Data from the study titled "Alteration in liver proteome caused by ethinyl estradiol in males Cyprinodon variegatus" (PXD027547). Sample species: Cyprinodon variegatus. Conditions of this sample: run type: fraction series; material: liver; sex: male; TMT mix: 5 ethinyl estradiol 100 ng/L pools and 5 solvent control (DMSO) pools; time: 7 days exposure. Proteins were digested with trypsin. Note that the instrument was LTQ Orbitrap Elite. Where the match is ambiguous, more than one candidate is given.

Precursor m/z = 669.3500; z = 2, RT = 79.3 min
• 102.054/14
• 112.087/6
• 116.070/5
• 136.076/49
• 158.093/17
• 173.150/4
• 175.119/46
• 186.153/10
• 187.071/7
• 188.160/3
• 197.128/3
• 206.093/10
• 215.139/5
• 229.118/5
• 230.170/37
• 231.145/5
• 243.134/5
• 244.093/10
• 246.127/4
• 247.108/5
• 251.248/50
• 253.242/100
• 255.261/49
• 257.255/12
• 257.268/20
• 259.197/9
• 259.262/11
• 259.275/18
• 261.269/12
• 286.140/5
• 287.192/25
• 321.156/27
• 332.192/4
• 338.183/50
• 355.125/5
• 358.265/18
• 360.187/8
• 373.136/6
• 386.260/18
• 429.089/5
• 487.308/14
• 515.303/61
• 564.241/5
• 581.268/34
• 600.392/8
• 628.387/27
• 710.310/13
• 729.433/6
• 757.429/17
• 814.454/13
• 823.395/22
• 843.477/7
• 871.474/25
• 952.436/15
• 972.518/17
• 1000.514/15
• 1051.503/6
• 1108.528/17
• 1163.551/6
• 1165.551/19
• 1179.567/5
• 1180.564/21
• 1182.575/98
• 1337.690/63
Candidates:
* (tmt)-GVEIEGGEYR: 99%
PTMs: a TMT 6/10/11-plex tag on the N-terminus
Chemical formula: C55[13C]4H93N14[15N]O20
Monoisotopic mass: 1336.6826 Da
Explained intensity: 58%
Cleavages seen: 9 of 9
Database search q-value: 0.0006
Species: Cyprinodon variegatus
Annotation: 102.054 -> imm(E) | 112.087 -> imm(R-NH3) | 136.076 -> imm(Y) | 158.093 -> y1-NH3 | 175.119 -> y1 | 187.071 -> internal EG | 215.139 -> internal EI-CO | 229.118 -> internal VE | 230.170 -> tag ion | 243.134 -> internal EI | 244.093 -> internal EGG | 259.197 -> a1 | 287.192 -> b1 | 321.156 -> y2-NH3 | 338.183 -> y2 | 358.265 -> a2 | 373.136 -> internal EGGE | 386.260 -> b2 | 487.308 -> a3 | 515.303 -> b3 | 564.241 -> y5-NH3 | 581.268 -> y5 | 600.392 -> a4 | 628.387 -> b4 | 710.310 -> y6 | 729.433 -> a5 | 757.429 -> b5 | 814.454 -> b6 | 823.395 -> y7 | 843.477 -> a7 | 871.474 -> b7 | 952.436 -> y8 | 972.518 -> a8 | 1000.514 -> b8 | 1051.503 -> y9 | 1337.690 -> precursor